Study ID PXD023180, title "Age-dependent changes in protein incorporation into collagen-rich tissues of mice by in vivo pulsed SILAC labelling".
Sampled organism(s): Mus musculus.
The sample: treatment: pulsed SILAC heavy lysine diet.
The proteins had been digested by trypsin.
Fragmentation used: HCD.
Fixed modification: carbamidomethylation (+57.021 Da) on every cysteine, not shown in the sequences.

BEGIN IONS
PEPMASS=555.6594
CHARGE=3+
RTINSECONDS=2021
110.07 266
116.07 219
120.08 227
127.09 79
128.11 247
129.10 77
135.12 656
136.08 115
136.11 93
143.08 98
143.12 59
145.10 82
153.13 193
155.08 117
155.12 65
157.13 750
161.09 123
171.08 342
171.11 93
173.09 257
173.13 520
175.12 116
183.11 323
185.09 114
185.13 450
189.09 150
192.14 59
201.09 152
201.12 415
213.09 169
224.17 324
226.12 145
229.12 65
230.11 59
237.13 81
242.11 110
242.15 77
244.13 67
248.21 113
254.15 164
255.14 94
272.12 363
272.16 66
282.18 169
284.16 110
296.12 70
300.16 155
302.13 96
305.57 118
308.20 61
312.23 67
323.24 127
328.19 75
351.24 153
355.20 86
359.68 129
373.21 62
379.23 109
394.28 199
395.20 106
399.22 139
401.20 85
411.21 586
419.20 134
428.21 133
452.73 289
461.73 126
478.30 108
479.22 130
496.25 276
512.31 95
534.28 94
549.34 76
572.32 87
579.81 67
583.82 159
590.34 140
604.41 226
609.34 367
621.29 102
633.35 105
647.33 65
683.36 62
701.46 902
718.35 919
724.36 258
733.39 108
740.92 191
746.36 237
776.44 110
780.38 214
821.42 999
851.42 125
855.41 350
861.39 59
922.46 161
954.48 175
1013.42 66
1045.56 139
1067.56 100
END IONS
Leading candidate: IASTLK(+6.02)DNDPPIAVAK(+6.02)
Estimated confidence: 0.99
Formula: C61[13C]12H125N19O24 | Calculated monoisotopic mass: 1663.9547 Da | Explained intensity: 31% | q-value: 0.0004 | Protein: Protein disulfide-isomerase A4 (Pdia4, P08003)
Annotated peaks: 135.12 (y1-H2O); 136.11 (y1-NH3); 153.13 (y1); 157.13 (a2); 185.13 (b2); 224.17 (y2); 242.15 (int(AVA)); 254.15 (b3-H2O); 272.16 (b3); 282.18 (int(PIA)); 308.20 (int(PPI)); 323.24 (y3); 351.24 (y7^2); 355.20 (b4-H2O); 373.21 (b4); 379.23 (int(PPIA)); 394.28 (y4); 478.30 (int(PPIAV)); 479.22 (int(K(+6.02)DND)); 549.34 (int(PPIAVA)); 579.81 (b11^2); 590.34 (y11^2); 604.41 (y6); 701.46 (y7); 740.92 (y14^2); 776.44 (y15^2); 1045.56 (y10)